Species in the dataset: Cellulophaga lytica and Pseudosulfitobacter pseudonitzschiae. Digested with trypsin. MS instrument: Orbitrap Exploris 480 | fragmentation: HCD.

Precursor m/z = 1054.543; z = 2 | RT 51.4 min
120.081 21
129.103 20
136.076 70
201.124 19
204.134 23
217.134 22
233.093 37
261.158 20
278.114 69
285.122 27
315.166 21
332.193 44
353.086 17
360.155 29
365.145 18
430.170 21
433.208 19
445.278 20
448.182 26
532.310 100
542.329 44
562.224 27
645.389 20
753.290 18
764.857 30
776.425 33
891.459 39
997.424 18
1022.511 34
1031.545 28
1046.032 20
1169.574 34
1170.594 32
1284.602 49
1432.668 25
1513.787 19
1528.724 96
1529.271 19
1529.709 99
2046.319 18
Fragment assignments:
y2: 261.158
y3: 332.193
y4: 445.278
y5: 542.329
y10: 1031.545
b4: 433.208
y1-H2O: 129.103
y3-NH3: 315.166
precursor-NH3++: 1046.032
imm(F): 120.081
First choice: GFLDVGDM(+15.99)LISLAAM(+15.99)PIANK (very likely, 90%)
Modifications: oxidation on M8 and oxidation on M15
Calculated monoisotopic mass: 2107.0693 Da
Source protein: Pyruvate kinase (Celly_1256, F0RGQ5)
Protein's organism: Cellulophaga lytica